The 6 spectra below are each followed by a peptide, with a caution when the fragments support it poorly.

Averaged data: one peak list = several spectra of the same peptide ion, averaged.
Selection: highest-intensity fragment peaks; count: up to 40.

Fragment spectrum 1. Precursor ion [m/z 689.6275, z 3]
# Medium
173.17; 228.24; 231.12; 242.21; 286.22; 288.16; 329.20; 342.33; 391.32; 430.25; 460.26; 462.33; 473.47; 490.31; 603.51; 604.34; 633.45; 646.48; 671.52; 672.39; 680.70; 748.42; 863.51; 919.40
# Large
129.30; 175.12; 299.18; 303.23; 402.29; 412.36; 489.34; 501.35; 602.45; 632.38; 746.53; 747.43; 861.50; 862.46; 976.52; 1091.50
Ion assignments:
489.34: y4
746.53: y7
632.38: b6
501.35: b5
602.45: y5
862.46: b8
976.52: y9
861.50: y8
175.12: y1
129.30: a1
402.29: y3
303.23: y2
1091.50: y10 or b11
490.31: y4 iso1
919.40: b9
672.39: y6-NH3
329.20: b3
671.52: y6-H2O
460.26: b9(2+)
430.25: b4
863.51: b8 iso1
633.45: b6 iso1
286.22: y2-NH3
680.70: b14-H2O(2+)
Leading candidate: RGDTAMDDGGDDDGSLSVQR - near certain, 99%
Mods: none
Elemental formula: C78H127N27O37S
Explained intensity: 69%

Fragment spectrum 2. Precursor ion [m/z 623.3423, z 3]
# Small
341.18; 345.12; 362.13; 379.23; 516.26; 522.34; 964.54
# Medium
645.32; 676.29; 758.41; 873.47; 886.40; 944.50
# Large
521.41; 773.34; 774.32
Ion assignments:
773.34: y7
774.32: y7 iso1
886.40: y8
676.29: y6
964.54: b10-H2O
Leading candidate: TATGTPLVQLLPLSDGER - toss-up, 60%

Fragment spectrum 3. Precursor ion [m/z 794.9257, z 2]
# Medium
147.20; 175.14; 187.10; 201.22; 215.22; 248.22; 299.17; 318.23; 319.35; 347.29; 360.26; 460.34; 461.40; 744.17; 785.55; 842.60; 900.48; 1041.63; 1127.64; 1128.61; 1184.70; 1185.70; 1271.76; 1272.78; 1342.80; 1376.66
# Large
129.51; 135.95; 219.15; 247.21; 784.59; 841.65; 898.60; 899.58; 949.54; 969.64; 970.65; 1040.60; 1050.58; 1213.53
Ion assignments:
898.60: y9
969.64: y10
219.15: a2
247.21: b2
899.58: y9 iso1
970.65: y10 iso1
784.59: y7
1040.60: y11
841.65: y8
1271.76: y14
1184.70: y13
1127.64: y12
1041.63: y11 iso1
1272.78: y14 iso1
842.60: y8 iso1
318.23: b3
1185.70: y13 iso1
460.34: y4
785.55: y7 iso1
347.29: y3
1342.80: y15
1128.61: y12 iso1
175.14: y1
Leading candidate: VFASGSAAGGPQVLTAR - near certain, 99%
Mods: none
Elemental formula: C69H113N21O22
Explained intensity: 62%

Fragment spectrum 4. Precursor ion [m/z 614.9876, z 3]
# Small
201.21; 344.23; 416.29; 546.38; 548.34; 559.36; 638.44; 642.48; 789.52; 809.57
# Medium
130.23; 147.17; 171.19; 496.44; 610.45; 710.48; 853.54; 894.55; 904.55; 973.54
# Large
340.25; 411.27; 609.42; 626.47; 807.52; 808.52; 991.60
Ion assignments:
807.52: y7
991.60: y9
626.47: b6
808.52: y7 iso1
496.44: y9(2+)
894.55: y8
710.48: y6
147.17: y1
973.54: y9-H2O
130.23: y1-NH3
789.52: y7-H2O
Leading candidate: SKPIEAPEPSPTYVAEK - very likely, 90%
Mods: none
Elemental formula: C83H131N19O28
Explained intensity: 61%

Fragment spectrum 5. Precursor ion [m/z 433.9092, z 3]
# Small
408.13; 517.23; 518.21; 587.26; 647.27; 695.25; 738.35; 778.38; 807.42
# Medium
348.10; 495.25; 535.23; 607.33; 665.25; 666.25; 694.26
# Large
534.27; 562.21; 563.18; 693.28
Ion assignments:
562.21: b4
693.28: b5
534.27: a4
563.18: b4 iso1
607.33: y5
694.26: b5 iso1
738.35: y6
Leading candidate: RYLEMLYALK - toss-up, 60%

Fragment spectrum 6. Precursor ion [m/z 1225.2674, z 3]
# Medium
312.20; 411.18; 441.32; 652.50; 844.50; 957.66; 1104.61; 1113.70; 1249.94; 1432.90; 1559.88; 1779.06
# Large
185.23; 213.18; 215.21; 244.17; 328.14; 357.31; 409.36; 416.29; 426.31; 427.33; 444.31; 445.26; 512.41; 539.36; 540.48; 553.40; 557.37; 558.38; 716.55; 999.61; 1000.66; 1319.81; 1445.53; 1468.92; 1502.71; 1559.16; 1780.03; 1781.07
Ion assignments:
416.29: y4
427.33: b4-H2O
213.18: b2
445.26: b4
185.23: a2
1559.16: y28(2+)
558.38: b5
716.55: y6
553.40: y5
444.31: b8(2+)
1319.81: y11
215.21: y2-NH3
957.66: y8
1779.06: y32-H2O(2+)
1432.90: y12
844.50: y7
1104.61: y9
1249.94: y22(2+)
Leading candidate: VLMTIIDTSSDTTALAVAC(+57.02)YDLSQFLQYHPSGR - very likely, 90%
Mods: carbamidomethylation on C19
Elemental formula: C161H253N41O53S2
Explained intensity: 47%

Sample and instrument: Species of origin: Zea mays. These are HCD spectra. Fragment tolerance: 0.5 m/z.